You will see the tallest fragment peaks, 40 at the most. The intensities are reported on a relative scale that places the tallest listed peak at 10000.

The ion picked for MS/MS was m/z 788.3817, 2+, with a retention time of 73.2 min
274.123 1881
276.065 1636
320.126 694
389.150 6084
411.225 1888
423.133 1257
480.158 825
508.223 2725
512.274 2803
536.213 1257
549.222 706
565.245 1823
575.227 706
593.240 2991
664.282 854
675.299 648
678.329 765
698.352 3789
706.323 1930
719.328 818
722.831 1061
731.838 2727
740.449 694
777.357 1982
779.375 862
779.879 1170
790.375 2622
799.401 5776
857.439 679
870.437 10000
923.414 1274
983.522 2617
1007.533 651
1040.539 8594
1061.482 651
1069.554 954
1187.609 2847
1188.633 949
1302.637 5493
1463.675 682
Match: IC[+57.0215]DFGLATWTTYK (confidence 99%)
Modifications: carbamidomethylation on C2
Molecular formula: C73H106N16O21S
Explained intensity: 86%
Cleavages seen: 10 of 12
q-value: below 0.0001
Observed mass: 1574.749 Da
Assignments:
274.123 1881 (b2+)
276.065 1636 (int(C[+57.0215]D))
320.126 694 (int(DFG))
389.150 6084 (b3+)
411.225 1888 (y3+)
423.133 1257 (int(C[+57.0215]DF))
480.158 825 (int(C[+57.0215]DFG))
508.223 2725 (a4+)
512.274 2803 (y4+)
536.213 1257 (b4+)
549.222 706 (?)
565.245 1823 (a5+)
575.227 706 (b5-H2O+)
593.240 2991 (b5+)
664.282 854 (?)
675.299 648 (?)
678.329 765 (a6+)
698.352 3789 (y5+)
706.323 1930 (b6+)
719.328 818 (?)
722.831 1061 (y12-H2O++)
731.838 2727 (y12++)
740.449 694 (?)
777.357 1982 (b7+)
779.375 862 (p-H2O++)
779.879 1170 (p-H2O++ iso1)
790.375 2622 (?)
799.401 5776 (y6+)
857.439 679 (?)
870.437 10000 (y7+)
923.414 1274 (?)
983.522 2617 (y8+)
1007.533 651 (?)
1040.539 8594 (y9+)
1061.482 651 (?)
1069.554 954 (?)
1187.609 2847 (y10+)
1188.633 949 (?)
1302.637 5493 (y11+)
1463.675 682 (?)

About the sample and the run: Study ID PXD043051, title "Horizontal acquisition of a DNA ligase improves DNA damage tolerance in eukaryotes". Organism: Adineta vaga. Protease for the digest: trypsin. Spectrometer: timsTOF Pro.